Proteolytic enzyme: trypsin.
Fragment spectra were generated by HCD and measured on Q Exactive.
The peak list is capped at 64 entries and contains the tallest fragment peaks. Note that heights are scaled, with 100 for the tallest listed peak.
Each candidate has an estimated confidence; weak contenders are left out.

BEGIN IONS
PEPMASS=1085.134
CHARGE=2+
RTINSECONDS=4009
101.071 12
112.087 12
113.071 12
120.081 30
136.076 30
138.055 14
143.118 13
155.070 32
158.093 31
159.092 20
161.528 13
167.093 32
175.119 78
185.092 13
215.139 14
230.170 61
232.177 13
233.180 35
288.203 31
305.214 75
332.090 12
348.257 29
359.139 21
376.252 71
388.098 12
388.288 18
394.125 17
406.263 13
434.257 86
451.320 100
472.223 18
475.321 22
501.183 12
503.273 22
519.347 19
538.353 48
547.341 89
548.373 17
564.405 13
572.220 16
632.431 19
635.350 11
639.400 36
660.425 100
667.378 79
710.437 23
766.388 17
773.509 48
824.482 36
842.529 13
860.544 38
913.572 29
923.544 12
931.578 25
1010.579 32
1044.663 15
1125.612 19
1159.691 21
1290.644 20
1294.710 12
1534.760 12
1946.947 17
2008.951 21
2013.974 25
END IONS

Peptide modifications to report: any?
Yes, record a TMTpro tag on the N-terminus and a TMTpro tag on K15.

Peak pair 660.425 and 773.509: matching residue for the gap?
For a gap of 113.084, the match is leucine or isoleucine (L/I), with residue mass 113.084.

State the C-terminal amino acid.
That is lysine (K).

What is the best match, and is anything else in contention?
[TMTpro]-ELLLSAIDSVNATSK[TMTpro] (secure)

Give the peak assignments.
451.32: y1 +K[TMTpro]
538.35: y2 +S
639.40: y3 +T
710.44: y4 +A
824.48: y5 +N
923.54: y6 +V
1010.58: y7 +S
1125.61: y8 +D
434.26: b1 +[TMTpro]-E
547.34: b2 +L
660.43: b3 +L
773.51: b4 +L
860.54: b5 +S
931.58: b6 +A
1044.66: b7 +I
1159.69: b8 +D
842.53: b5-18
913.57: b6-18
406.26: a1
519.35: a2
632.43: a3
305.21: whole tag

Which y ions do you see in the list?
y1, y2, y3, y4, y5, y6, y7 and y8.

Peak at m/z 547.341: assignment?
At m/z 547.341: b2, corresponding to the first 2 residues (EL), charge 1+.

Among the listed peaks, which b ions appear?
b1, b2, b3, b4, b5, b6, b7 and b8.

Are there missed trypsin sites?
There are none.